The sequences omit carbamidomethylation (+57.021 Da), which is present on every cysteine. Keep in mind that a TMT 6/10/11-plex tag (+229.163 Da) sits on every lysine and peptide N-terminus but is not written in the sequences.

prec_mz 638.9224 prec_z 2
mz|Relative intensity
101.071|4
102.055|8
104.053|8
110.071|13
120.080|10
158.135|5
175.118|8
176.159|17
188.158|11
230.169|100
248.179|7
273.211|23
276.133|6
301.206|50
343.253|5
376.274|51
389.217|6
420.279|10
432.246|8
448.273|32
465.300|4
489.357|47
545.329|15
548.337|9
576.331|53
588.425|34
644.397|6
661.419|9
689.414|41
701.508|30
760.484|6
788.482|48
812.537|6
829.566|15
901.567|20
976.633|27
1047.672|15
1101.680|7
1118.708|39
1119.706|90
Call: AFQLVLK (prob. 60%); or AFQIVLK (prob. 40%)
Observed mass: 1275.830 Da
Explained peaks under the best match: 101.071 = immonium Q | 120.080 = immonium F | 230.169 = intact tag | 273.211 = a1 | 276.133 = int FQ | 301.206 = b1 | 376.274 = y1 | 389.217 = int FQL | 420.279 = a2 | 448.273 = b2 | 489.357 = y2 | 548.337 = a3 | 576.331 = b3 | 588.425 = y3 | 661.419 = a4 | 689.414 = b4 | 701.508 = y4 | 760.484 = a5 | 788.482 = b5 | 812.537 = y5-NH3 | 829.566 = y5 | 901.567 = b6 | 976.633 = y6

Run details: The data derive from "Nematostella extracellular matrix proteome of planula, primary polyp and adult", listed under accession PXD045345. The sample originates from Nematostella vectensis. Experimental condition: material: decellularized mesoglea (extracellular matrix). Digestion: trypsin. The measurements were made on Q Exactive.